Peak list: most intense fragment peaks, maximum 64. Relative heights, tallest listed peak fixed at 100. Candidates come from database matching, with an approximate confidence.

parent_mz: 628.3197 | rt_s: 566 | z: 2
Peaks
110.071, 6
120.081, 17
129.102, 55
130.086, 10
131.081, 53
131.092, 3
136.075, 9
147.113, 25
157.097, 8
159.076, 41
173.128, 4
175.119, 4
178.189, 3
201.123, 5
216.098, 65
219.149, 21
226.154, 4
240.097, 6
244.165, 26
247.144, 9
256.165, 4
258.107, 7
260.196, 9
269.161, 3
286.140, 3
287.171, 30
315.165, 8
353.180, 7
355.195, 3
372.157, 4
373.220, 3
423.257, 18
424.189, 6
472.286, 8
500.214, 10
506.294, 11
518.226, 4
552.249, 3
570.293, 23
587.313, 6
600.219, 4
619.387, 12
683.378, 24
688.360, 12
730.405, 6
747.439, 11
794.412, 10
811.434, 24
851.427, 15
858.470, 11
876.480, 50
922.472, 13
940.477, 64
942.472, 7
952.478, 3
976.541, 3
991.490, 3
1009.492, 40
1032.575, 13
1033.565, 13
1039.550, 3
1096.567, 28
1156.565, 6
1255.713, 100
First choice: VFGTYTDVTPR
Probability correct: 0.99
Chemical formula: C57H86N14O18
Theoretical neutral mass: 1254.6245 Da
Bond coverage: 9 of 10
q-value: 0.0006
Measured neutral mass: 1254.625 Da
Marked peaks: y1 = 175.119 | y3 = 373.220 | y4 = 472.286 | y5 = 587.313 | y6 = 688.360 | y7 = 851.427 | y8 = 952.478 | y9 = 1009.492 | y10 = 1156.565 | b2 = 247.144 | y5-NH3 = 570.293 | y9-H2O = 991.490 | a2 = 219.149 | imm(F) = 120.081 | imm(Y) = 136.075
Probably mixed in: SAGVEQLM[Oxidation]YIK/2 at m/z 627.82, with y1 = 147.113 | b2 = 159.076 | b3 = 216.098 | y2 = 260.196 | b4 = 315.165 | y3 = 423.257 | y5 = 683.378 | y6 = 811.434 | y7 = 940.477 | y8 = 1039.550 | y9 = 1096.567

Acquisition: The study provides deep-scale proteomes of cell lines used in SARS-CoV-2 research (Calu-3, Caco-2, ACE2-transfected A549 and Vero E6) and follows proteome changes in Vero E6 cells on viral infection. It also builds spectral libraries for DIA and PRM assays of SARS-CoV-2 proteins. Digest: trypsin. Which instrument? Orbitrap Fusion Lumos.